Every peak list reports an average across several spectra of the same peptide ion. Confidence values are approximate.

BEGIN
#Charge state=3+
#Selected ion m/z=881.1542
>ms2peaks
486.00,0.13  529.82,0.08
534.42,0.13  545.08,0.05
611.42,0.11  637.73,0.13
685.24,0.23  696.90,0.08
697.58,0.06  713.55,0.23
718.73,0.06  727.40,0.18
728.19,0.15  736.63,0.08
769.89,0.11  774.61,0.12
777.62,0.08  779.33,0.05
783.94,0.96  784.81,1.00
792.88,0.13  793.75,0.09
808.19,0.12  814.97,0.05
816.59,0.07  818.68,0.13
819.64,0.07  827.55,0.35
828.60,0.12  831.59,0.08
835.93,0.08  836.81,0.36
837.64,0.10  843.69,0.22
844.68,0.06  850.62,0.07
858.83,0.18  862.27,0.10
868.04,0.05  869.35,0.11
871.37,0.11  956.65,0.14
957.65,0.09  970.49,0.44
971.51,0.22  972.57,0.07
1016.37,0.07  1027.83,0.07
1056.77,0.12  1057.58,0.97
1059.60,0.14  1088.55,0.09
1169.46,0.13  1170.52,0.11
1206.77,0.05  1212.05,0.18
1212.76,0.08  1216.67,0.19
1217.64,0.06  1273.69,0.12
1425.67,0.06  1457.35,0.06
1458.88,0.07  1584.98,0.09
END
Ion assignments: 611.42: y2 +C(cam)K(itraq8) | 970.49: y5 +PVY | 486.00: y5^2 | 1057.58: y6 +S | 1425.67: y10 | 713.55: y10^2 | 777.62: y11^2 +Q | 862.27: y13^2 +GL | 534.42: b2 +(itraq8)-TQ | 831.59: b5 +PSL | 1088.55: b8 +SGL | 1216.67: b9 +Q | 1273.69: b10 +G | 637.73: b10^2 | 736.63: b12^2 +PT | 1584.98: b13 +I | 792.88: b13^2 | 836.81: b14^2 +S | 727.40: b12-H2O^2 | 783.94: b13-H2O^2 | 827.55: b14-H2O^2 | 971.51: y5+i | 1217.64: b9+i
Candidates:
1) (itraq8)-TQPSLSGLQGPTISPVYC(cam)K(itraq8) (99%)
Mods: an iTRAQ 8-plex tag on the N-terminus, carbamidomethylation on C18 and an iTRAQ 8-plex tag on K19
Share of listed intensity explained: 51%
Taxon: Arabidopsis thaliana

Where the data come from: Sample: Arabidopsis thaliana. How were the ions fragmented? By CID. Fragment tolerance: 0.5 m/z.